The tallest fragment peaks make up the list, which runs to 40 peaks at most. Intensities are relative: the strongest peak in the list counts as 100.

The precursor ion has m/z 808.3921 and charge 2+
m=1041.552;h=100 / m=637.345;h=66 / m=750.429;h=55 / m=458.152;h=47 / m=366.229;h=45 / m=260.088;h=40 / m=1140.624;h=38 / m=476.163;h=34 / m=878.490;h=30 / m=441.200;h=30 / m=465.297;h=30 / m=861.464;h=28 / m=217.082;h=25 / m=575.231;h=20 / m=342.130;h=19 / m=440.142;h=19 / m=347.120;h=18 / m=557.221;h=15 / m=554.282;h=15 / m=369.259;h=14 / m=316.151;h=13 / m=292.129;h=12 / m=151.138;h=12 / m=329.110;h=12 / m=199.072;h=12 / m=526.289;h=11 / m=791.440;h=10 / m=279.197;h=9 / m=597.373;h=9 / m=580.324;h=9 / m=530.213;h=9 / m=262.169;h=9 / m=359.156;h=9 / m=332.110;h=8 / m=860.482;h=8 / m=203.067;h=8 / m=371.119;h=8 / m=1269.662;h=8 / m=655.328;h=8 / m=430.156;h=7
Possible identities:
  SGDSEVYQLGDVSQK[Label:2H(4)] | confident
Precursor error: +1.3 ppm
Matched intensity: 82%
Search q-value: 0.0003
Protein's organism: Homo sapiens
Neutral mass: 1614.770 Da
Peak assignments:
y1	151.14
y2	279.20
y3	366.23
y4	465.30
y5	580.32
y6	637.35
y7	750.43
y8	878.49
y9	1041.55
y10	1140.62
y11	1269.66
b3	260.09
b4	347.12
b5	476.16
b6	575.23
y2-17	262.17
y8-18	860.48
y8-17	861.46
b4-18	329.11
b5-18	458.15
b6-18	557.22
internal SE-18	199.07
internal DS	203.07
internal SE	217.08
internal YQ	292.13
internal SEV	316.15
internal DSE	332.11
internal GDVS	359.16

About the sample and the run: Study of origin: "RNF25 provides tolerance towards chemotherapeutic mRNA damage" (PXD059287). Origin (species): Homo sapiens. Sample details: strain: HAP1; material: cells; dose: 5 µM; time: 4 hours; extract: diGly (ubiquitin remnant) peptide enrichment. The sample was digested using trypsin. Mass spectrometer: Q Exactive Plus. Fragmentation method: HCD.